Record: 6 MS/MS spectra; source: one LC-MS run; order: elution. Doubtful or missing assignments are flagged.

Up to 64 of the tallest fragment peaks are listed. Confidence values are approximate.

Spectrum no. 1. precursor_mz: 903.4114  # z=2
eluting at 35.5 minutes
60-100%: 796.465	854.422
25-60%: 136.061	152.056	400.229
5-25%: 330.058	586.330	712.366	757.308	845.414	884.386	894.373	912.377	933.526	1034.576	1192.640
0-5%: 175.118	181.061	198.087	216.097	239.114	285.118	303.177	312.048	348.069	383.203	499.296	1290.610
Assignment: SQS[+79.9663]SGSSATHPISVPGAR
Estimated probability: 0.80
Other candidates: S[+79.9663]QSSGSSATHPISVPGAR, probability 0.15
The doubt is over which residue is modified.
From protein: Insulin receptor substrate 2 (IRS2, Q9Y4H2)
Peak assignments (first sequence): {"y1+": 175.118, "y3+": 303.177, "y4+": 400.229, "y5+": 499.296, "y6+": 586.330, "y8+": 796.465, "y9+": 933.526, "y10+": 1034.576, "y12+": 1192.640, "y15++": 712.366, "b2+": 216.097, "y4-NH3+": 383.203, "b2-H2O+": 198.087, "b3-H3PO4+": 285.118, "b10-H3PO4+": 912.377, "precursor-H3PO4++": 854.422, "TH internal": 239.114}

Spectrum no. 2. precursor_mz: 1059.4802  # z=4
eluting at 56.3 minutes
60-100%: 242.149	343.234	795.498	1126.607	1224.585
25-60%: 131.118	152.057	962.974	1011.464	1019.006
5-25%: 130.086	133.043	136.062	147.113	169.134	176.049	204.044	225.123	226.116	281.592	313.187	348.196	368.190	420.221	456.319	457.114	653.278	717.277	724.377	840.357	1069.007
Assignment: LQAYLEEHAEEEANEEDVLGDETEEEET[+79.9663]KPIELPVK
Estimated probability: 0.30
Other candidates: LQAYLEEHAEEEANEEDVLGDET[+79.9663]EEEETKPIELPVK, probability 0.30
The doubt is over which residue is modified.
Peak assignments (first sequence): {"y1+": 147.113, "y3+": 343.234, "y4+": 456.319, "y7+": 795.498, "b2+": 242.149, "b3+": 313.187, "y1-NH3+": 130.086, "y17-H3PO4++": 962.974, "b2-NH3+": 225.123}

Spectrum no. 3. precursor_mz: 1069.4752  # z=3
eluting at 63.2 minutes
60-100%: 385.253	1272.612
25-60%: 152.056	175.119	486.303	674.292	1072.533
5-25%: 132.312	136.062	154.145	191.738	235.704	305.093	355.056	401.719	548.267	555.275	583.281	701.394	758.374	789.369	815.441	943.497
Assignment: YAC[+57.0215]S[+79.9663]PLPSYLEGSGC[+57.0215]VIAEEQNSQTPLR
Estimated probability: 0.80
Peak assignments: {"y1+": 175.119, "y3+": 385.253, "y4+": 486.303, "y6+": 701.394, "y7+": 815.441, "y8+": 943.497, "y9+": 1072.533, "y11+": 1272.612, "b6-H3PO4+": 674.292, "SGC[+57.0215] internal": 305.093}

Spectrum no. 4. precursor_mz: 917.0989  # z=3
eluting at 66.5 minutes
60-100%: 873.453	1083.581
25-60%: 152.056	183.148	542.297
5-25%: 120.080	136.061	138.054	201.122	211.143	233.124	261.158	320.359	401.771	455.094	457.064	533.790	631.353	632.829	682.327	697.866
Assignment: ALS[+79.9663]YASLDKEDLLS[+79.9663]PINQNTLQR
Estimated probability: 0.25
Other candidates: ALSYAS[+79.9663]LDKEDLLS[+79.9663]PINQNTLQR, probability 0.15; ALSY[+79.9663]ASLDKEDLLS[+79.9663]PINQNTLQR, probability 0.10
The doubt is over which residue is modified.
Peak assignments (first sequence): {"y5+": 631.353, "y7+": 873.453, "y9+": 1083.581, "y9++": 542.297, "y11++": 682.327, "y9-NH3++": 533.790, "PI-CO internal": 183.148, "SL internal": 201.122, "PI internal": 211.143}

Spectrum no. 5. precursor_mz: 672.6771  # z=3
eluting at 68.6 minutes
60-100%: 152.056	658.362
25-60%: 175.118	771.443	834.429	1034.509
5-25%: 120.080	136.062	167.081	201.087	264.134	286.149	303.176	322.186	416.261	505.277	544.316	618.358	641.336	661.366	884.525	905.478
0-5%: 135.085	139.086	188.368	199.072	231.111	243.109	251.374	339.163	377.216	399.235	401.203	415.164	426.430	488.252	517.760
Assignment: S[+79.9663]PPLQLSEAELLNQLQR
Estimated probability: 0.99
Molecular formula: C84H143N24O31P; Intensity explained: 78%; Bonds covered: 7 of 16; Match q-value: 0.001; From protein: Zinc finger protein 646 (ZNF646, O15015)
Peak assignments: {"y1+": 175.118, "y2+": 303.176, "y3+": 416.261, "y4+": 544.316, "y5+": 658.362, "y6+": 771.443, "y7+": 884.525, "y2-NH3+": 286.149, "y3-NH3+": 399.235, "y5-NH3+": 641.336, "b2-H3PO4+": 167.081, "b3-H3PO4+": 264.134, "b4-H3PO4+": 377.216, "b5-H3PO4+": 505.277, "b6-H3PO4+": 618.358, "b8-H3PO4+": 834.429, "b9-H3PO4+": 905.478, "b10-H3PO4+": 1034.509, "EA internal": 201.087, "NQ internal": 243.109, "LSEA internal": 401.203}

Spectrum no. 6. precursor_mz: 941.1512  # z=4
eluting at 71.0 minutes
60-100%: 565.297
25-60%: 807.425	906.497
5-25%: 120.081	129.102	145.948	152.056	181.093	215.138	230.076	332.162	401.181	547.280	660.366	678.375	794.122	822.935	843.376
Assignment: VEKDYNDLFDGDDMS[+79.9663]NAGDFLNDNAVEIPSFSK
Estimated probability: 0.45
Other candidates: VEKDY[+79.9663]NDLFDGDDMSNAGDFLNDNAVEIPSFSK, probability 0.10
The doubt is over which residue is modified.
Peak assignments (first sequence): {"y5+": 565.297, "y6+": 678.375, "y7+": 807.425, "y8+": 906.497, "y1-H2O+": 129.102, "y5-H2O+": 547.280, "y6-H2O+": 660.366, "ND internal": 230.076, "PSF internal": 332.162, "imm(F)": 120.081}

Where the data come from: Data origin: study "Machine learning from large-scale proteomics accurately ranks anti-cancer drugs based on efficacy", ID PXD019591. This sample is of Homo sapiens origin. Conditions of this sample: material: cancer cell line. Enzyme: trypsin. Acquisition was done on Q Exactive Plus.